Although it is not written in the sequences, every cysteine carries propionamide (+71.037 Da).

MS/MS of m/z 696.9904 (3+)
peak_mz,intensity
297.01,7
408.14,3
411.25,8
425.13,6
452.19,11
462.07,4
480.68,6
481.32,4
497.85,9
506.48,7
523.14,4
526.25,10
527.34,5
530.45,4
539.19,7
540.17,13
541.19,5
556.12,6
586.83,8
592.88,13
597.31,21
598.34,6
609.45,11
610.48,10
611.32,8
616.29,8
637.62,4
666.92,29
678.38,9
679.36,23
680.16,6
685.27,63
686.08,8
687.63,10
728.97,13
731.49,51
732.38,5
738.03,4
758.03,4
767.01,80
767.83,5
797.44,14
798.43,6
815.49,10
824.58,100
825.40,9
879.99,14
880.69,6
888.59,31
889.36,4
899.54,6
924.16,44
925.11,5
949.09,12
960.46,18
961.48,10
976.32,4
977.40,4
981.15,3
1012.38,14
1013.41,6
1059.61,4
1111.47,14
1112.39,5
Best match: QNAQDAEDSAVYTVADHVR - very strong, 99%
PTMs: none
Formula: C86H133N27O34
Calculated mass: 2087.9508 Da
Error: -0.7 ppm
Matched intensity: 68%
Cleavages seen: 14 of 18
Observed mass: 2087.949 Da
Order not fixed by the main ion series: S9-A10, T13-V14, H17-R19
Interpreted peaks:
y3+ 411.25
y4+ 526.25
y5+ 597.31
y7+ 797.44
y8+ 960.46
y9+ 1059.61
y9++ 530.45
y11++ 609.45
y12++ 666.92
y13++ 731.49
y14++ 767.01
y15++ 824.58
y16++ 888.59
y16+++ 592.88
y17++ 924.16
y17+++ 616.29
y18++ 981.15
y6-H2O+ 678.38
y6-NH3+ 679.36
y15-H2O++ 815.49
b4-NH3+ 425.13
b5-H2O+ 539.19
b5-NH3+ 540.17
b10-H2O+ 1012.38
b11-H2O+ 1111.47
b18-H2O++ 949.09
b5-NH3+ iso1 541.19
y5+ iso1 598.34
y7+ iso1 798.43
y8+ iso1 961.48
b11-H2O+ iso1 1112.39

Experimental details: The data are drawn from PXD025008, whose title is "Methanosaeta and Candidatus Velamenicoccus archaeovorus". The sample: run type: fraction series; organism: Methanosaeta and Candidatus Velamenicoccus archaeovorus (enrichment culture); material: cells; medium: methanogenic medium with limonene as carbon source; fraction: gel slice 01. Proteins were digested with trypsin. MS instrument: LTQ Orbitrap Velos | fragmentation: CID. Fragments were measured at unit resolution, so match them within 0.5 m/z.